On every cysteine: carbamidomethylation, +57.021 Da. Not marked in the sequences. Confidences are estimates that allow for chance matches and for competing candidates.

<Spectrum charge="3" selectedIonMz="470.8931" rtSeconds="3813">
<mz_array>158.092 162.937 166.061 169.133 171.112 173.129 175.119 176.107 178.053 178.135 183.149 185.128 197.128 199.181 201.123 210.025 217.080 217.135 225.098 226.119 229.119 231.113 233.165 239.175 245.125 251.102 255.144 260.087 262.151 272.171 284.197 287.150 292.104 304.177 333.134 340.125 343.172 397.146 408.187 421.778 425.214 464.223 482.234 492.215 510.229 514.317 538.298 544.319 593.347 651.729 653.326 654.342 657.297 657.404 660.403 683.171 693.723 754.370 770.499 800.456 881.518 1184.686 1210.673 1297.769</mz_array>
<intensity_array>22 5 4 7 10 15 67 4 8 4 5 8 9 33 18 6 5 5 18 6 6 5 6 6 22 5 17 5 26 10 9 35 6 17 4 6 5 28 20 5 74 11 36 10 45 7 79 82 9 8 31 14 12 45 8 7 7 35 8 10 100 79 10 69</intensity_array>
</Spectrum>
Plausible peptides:
- HSDGIFTDIYSR (99%)
Share of listed intensity explained: 41%
Bond coverage: 10 of 11
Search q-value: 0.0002
Measured neutral mass: 1409.657 Da
Stretches of unproven order: H1-S2
Peak annotations:
y1: 175.119
y2: 262.151
y3: 425.214
y4: 538.298
y5: 653.326
y6: 754.370
b2: 225.098
b3: 340.125
b4: 397.146
b5: 510.229
b6: 657.297
y1-NH3: 158.092
y2-NH3: 245.125
y3-NH3: 408.187
b5-H2O: 492.215
a5: 482.234
int(SDG): 260.087

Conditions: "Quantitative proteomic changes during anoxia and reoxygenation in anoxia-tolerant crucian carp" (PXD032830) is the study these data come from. Sample conditions: organism: Carassius carassius. Digest: trypsin. Analysis was carried out on Q Exactive.